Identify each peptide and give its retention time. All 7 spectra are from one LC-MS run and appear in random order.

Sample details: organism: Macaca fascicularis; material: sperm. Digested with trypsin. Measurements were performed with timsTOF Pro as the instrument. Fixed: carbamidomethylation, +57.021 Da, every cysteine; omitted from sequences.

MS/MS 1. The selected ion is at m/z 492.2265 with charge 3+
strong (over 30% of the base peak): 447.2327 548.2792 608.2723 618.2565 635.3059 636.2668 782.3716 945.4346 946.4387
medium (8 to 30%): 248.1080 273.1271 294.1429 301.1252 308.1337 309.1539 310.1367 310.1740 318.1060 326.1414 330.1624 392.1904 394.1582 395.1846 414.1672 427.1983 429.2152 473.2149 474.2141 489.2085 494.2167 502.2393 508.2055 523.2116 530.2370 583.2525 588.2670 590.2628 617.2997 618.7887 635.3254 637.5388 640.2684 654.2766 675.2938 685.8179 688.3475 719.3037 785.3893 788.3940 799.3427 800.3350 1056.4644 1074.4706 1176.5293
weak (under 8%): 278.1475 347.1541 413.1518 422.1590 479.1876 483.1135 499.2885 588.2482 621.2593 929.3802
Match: ADLTEYFSTHYK (confidence 99%)
Matched peaks: 301.1252 internal HY, 308.1337 internal STH-H2O, 309.1539 y5-H2O++, 310.1740 y2, 326.1414 internal STH, 330.1624 internal DLT, 394.1582 internal TEY, 447.2327 y3, 473.2149 y7++, 530.2370 b5, 548.2792 y4, 583.2525 b10++, 588.2670 y9++, 617.2997 y5-H2O, 635.3059 y5, 675.2938 b6-H2O, 782.3716 y6, 945.4346 y7, 946.4387 y7 isotope, 1056.4644 y8-H2O, 1074.4706 y8
Eluted at 36.6 min

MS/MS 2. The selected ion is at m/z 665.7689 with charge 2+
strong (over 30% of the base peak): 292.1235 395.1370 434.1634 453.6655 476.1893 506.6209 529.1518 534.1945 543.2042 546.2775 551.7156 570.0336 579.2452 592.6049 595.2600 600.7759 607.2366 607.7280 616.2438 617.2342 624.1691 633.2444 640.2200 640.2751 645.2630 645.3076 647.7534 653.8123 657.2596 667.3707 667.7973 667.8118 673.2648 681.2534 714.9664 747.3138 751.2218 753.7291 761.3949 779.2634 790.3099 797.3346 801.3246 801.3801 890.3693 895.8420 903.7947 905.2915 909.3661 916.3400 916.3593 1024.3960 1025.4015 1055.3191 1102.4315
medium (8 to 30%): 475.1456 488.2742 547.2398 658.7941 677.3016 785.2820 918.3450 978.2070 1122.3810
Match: VEWDQHNDCK (confidence 99%)
Matched peaks: 543.2042 y8-NH3++, 551.7156 y8++, 607.2366 y9-H2O++, 607.7280 y9-NH3++, 616.2438 y9++, 640.2751 b5-H2O, 657.2596 p-NH3++, 673.2648 y5, 801.3246 y6, 909.3661 b7, 916.3593 y7, 1024.3960 b8, 1025.4015 b8 isotope, 1102.4315 y8
Eluted at 9.5 min

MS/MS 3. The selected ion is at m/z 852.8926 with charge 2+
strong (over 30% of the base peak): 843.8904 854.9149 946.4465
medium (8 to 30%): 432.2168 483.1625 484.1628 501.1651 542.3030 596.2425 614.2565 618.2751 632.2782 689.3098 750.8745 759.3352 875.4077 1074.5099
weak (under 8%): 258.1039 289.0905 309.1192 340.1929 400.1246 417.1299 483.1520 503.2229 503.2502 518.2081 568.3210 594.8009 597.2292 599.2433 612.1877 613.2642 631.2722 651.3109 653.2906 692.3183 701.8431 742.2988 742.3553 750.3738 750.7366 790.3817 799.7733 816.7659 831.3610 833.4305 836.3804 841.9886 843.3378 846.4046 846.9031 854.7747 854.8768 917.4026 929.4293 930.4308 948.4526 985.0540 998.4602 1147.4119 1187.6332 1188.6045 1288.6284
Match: QCQTLQASVADAEQR (confidence 99%)
Matched peaks: 258.1039 internal ADA, 289.0905 b2, 400.1246 b3-NH3, 432.2168 y3, 501.1651 b4-NH3, 503.2229 internal CQTL, 503.2502 y4, 613.2642 b5-H2O, 614.2565 b5-NH3, 618.2751 y5, 631.2722 b5, 689.3098 y6, 742.2988 b6-NH3, 759.3352 b6, 843.8904 p-H2O++, 875.4077 y8, 917.4026 b8, 929.4293 y9-NH3, 930.4308 y9-NH3 isotope, 946.4465 y9, 998.4602 b9-H2O, 1074.5099 y10, 1288.6284 y12
Eluted at 18.6 min

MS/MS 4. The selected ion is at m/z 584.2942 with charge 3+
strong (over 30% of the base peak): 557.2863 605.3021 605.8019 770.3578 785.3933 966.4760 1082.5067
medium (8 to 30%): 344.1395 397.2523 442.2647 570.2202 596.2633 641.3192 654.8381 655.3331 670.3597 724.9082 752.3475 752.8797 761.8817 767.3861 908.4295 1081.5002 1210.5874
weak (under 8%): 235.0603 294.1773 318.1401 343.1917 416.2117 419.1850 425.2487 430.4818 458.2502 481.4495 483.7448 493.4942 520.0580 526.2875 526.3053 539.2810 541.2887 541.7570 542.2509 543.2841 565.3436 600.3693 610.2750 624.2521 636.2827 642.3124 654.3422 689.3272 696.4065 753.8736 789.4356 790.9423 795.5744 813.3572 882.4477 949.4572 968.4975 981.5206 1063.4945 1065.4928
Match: DIDVVKDPVEDELHK (confidence 99%)
Matched peaks: 343.1917 internal VKD, 344.1395 b3, 397.2523 y3, 442.2647 internal DVVK, 483.7448 y8++, 526.2875 y4, 605.3021 y10++, 605.8019 y10++ isotope, 641.3192 y5, 654.8381 y11++, 670.3597 b6, 752.3475 y6-H2O, 752.8797 y13-H2O++, 761.8817 y13++, 767.3861 b7-H2O, 770.3578 y6, 785.3933 b7, 882.4477 b8, 949.4572 y8-NH3, 966.4760 y8, 981.5206 b9, 1063.4945 y9-H2O, 1081.5002 y9, 1082.5067 y9 isotope
Eluted at 33.4 min

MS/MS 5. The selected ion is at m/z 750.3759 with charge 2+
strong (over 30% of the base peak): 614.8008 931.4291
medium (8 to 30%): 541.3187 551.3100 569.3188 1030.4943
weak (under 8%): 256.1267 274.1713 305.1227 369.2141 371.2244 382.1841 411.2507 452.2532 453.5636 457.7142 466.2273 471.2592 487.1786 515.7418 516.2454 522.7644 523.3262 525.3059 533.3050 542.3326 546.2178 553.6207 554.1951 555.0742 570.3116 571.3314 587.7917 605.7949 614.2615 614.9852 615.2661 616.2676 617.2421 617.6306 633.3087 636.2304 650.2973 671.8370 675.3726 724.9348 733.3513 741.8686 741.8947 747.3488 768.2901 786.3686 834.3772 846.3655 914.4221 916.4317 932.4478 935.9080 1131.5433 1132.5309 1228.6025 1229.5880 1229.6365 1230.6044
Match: TGLPTVPSNAYSHR (confidence 99%)
Matched peaks: 369.2141 b4, 382.1841 y3-NH3, 452.2532 b5-H2O, 457.7142 y8-NH3++, 466.2273 y8++, 515.7418 y9++, 516.2454 y9++ isotope, 551.3100 b6-H2O, 569.3188 b6, 605.7949 y11-H2O++, 614.8008 y11++, 616.2676 y5-NH3, 633.3087 y5, 741.8686 p-NH3++, 747.3488 y6, 834.3772 y7, 914.4221 y8-NH3, 931.4291 y8, 1030.4943 y9, 1131.5433 y10, 1228.6025 y11
Eluted at 19.5 min

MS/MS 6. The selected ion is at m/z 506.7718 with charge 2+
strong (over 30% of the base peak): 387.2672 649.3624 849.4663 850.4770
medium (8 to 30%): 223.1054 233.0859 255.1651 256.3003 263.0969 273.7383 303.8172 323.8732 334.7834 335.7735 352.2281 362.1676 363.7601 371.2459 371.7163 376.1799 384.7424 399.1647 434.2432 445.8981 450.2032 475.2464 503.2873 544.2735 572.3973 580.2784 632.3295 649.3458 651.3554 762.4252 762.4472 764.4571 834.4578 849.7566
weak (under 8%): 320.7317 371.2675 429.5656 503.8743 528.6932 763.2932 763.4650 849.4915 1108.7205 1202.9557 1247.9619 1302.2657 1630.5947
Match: YSIFDVLR (confidence 95%)
Matched peaks: 223.1054 a2, 387.2672 y3, 632.3295 y5-NH3, 649.3624 y5, 762.4472 y6, 849.4915 y7
Eluted at 64.9 min

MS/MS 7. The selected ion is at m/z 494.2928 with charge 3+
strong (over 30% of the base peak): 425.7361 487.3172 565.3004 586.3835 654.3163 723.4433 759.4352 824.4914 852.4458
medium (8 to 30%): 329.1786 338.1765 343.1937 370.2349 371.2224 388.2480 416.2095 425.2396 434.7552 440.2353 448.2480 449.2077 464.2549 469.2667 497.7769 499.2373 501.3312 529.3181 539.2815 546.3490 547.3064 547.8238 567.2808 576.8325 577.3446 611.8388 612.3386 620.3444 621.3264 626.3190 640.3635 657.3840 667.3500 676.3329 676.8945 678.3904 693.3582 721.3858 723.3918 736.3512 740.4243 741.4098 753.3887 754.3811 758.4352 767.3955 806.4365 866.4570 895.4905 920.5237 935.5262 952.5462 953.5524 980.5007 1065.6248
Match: KLSSLQTHVVQLK (confidence 99%)
Matched peaks: 329.1786 internal SLQ, 338.1765 internal THV, 343.1937 internal LQT, 371.2224 y3-NH3, 388.2480 y3, 416.2095 internal SSLQ, 448.2480 b8++, 464.2549 internal HVVQ, 487.3172 y4, 497.7769 b9++, 547.3064 b10++, 576.8325 y10++, 586.3835 y5, 611.8388 y11-NH3++, 620.3444 y11++, 640.3635 b6-NH3, 657.3840 b6, 676.8945 y12++, 723.4433 y6, 740.4243 b7-H2O, 741.4098 b7-NH3, 758.4352 b7, 824.4914 y7, 895.4905 b8, 935.5262 y8-NH3, 952.5462 y8, 953.5524 y8 isotope, 1065.6248 y9
Eluted at 14.8 min